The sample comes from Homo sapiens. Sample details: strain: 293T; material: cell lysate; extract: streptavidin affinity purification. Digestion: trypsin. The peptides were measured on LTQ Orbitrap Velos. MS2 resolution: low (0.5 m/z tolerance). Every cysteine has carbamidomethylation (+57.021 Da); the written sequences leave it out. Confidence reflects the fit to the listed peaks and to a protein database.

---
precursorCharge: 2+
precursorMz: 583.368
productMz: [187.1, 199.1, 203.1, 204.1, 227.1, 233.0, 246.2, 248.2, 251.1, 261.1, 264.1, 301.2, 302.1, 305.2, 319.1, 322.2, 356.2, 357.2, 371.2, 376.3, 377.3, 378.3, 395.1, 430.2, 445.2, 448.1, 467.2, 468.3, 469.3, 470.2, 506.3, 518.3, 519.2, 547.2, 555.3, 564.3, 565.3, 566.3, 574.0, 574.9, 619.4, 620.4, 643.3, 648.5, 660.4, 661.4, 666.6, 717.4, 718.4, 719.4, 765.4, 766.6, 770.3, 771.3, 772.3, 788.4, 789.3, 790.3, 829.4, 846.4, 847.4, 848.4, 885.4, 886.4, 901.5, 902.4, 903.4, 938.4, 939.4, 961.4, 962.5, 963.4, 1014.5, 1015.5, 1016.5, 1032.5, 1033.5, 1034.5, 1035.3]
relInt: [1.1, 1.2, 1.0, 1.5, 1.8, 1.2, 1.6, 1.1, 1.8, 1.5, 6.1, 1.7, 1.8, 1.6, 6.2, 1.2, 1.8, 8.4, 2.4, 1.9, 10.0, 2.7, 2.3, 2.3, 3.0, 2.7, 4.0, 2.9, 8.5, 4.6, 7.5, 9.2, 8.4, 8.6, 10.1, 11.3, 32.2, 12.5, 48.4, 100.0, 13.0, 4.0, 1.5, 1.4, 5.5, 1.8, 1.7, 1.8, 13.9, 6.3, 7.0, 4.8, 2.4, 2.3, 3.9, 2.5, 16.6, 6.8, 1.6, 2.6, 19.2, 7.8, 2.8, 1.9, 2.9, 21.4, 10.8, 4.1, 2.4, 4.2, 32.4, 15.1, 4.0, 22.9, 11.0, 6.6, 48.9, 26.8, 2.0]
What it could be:
1. K(+4)ADEVLEILK(+4) - almost certain
Calculated monoisotopic mass: 1164.7206 Da; Matched intensity: 55%; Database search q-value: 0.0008; Source protein: U5 small nuclear ribonucleoprotein 200 kDa helicase (SNRNP200, O75643); Residues: 285-294; Taxon: Homo sapiens; Stretches of unproven order: none
Fragment assignments: y2+ = 264.1, y3+ = 377.3, y4+ = 506.3, y5+ = 619.4, y6+ = 718.4, y7+ = 847.4, y8+ = 962.5, y9+ = 1033.5, b3+ = 319.1, b4+ = 448.1, b5+ = 547.2, b6+ = 660.4, b7+ = 789.3, b8+ = 902.4, b9+ = 1015.5, b4-H2O+ = 430.2, b7-NH3+ = 772.3, b8-NH3+ = 885.4, p-H2O++ = 574.0, y3+ 13C = 378.3, y5+ 13C = 620.4, b6+ 13C = 661.4, y6+ 13C = 719.4, b7+ 13C = 790.3, y7+ 13C = 848.4, b8-NH3+ 13C = 886.4, b8+ 13C = 903.4, y8+ 13C = 963.4, y9+ 13C = 1034.5